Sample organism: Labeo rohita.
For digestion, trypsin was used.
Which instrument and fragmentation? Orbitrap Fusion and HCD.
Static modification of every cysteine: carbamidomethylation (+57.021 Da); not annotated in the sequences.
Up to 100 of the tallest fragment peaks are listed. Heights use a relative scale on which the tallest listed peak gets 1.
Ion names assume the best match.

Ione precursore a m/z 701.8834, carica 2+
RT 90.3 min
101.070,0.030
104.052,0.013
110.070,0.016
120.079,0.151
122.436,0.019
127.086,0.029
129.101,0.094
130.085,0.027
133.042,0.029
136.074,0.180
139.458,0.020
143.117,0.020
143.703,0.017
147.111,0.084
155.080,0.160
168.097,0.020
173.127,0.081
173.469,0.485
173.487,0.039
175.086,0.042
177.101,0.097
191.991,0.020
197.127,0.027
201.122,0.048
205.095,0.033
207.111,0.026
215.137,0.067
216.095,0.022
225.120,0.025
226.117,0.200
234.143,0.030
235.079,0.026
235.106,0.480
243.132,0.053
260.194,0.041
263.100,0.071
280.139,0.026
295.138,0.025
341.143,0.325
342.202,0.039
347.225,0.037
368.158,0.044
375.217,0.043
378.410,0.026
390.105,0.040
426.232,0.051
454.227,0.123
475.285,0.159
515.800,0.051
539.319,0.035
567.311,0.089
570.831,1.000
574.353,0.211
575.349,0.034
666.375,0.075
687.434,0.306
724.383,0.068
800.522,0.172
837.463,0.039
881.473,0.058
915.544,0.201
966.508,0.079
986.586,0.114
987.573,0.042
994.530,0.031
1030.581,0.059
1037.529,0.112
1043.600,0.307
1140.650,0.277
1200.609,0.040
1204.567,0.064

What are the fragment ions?
* 147.111 = y(1)
* 260.194 = y(2)
* 475.285 = y(4)
* 574.353 = y(5)
* 687.434 = y(6)
* 800.522 = y(7)
* 915.544 = y(8)
* 986.586 = y(9)
* 1043.600 = y(10)
* 1140.650 = y(11)
* 570.831 = y(11)(2+)
* 263.100 = b(2)
* 129.101 = y(1)-H2O
* 130.085 = y(1)-NH3
* 235.106 = a(2)
* 127.086 = PG-CO internal
* 155.080 = PG internal
* 216.095 = SQ internal
* 226.117 = PGA internal
* 341.143 = PGAD internal
* 342.202 = DII internal
* 454.227 = PGADI internal
* 567.311 = PGADII internal
* 101.070 = immonium Q
* 120.079 = immonium F

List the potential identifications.
DFPGADIIVSQIK, 99%
Further peaks fit a co-eluting peptide: GFYAELYDVISK, 2+, precursor 702.86. Ions: b(2) 205.095, y(2) 234.143, y(3) 347.225, b(3) 368.158, y(6) 724.383, y(7) 837.463, y(8) 966.508, y(10) 1200.609